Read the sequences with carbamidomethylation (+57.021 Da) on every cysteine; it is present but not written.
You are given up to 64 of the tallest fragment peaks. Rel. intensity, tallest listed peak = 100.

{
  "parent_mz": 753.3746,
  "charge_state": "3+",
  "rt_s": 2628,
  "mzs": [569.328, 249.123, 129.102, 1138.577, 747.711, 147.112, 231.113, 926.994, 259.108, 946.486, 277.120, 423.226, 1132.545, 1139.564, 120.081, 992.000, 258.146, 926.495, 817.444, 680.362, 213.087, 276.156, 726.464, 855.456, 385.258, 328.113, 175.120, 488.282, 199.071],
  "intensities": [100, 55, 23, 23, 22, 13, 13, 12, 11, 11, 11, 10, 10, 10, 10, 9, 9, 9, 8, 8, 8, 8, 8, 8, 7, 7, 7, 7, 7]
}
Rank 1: EFESELKKEPDASAQPPVEK
How sure: 0.90
PTMs: none; Molecular formula: C99H156N24O36; Mass error: -4.2 ppm; Matched intensity: 79%; Protein match: Sec-independent protein translocase protein TATA, chloroplastic (A0A3Q7EM50)
Ion assignments:
- 120.081: imm F
- 129.102: y1-H2O
- 147.112: y1
- 213.087: PD internal
- 249.123: a2
- 258.146: y2-H2O
- 259.108: b2-H2O
- 276.156: y2
- 277.120: b2
- 423.226: PPVE internal
- 569.328: y5
- 680.362: y6-NH3
- 747.711: p-NH3³⁺
- 855.456: y8
- 926.495: y9
- 926.994: y17²⁺
- 992.000: b18²⁺
- 1138.577: y11
Looks chimeric with: ENEGEEETVAEIR (2+), giving y1 175.120, y4 488.282, y7 817.444, y8 946.486, y10 1132.545

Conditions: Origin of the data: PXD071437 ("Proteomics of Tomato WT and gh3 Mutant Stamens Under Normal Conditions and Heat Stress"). Organism(s): Solanum lycopersicum. Protease for the digest: trypsin. The instrument was Q Exactive.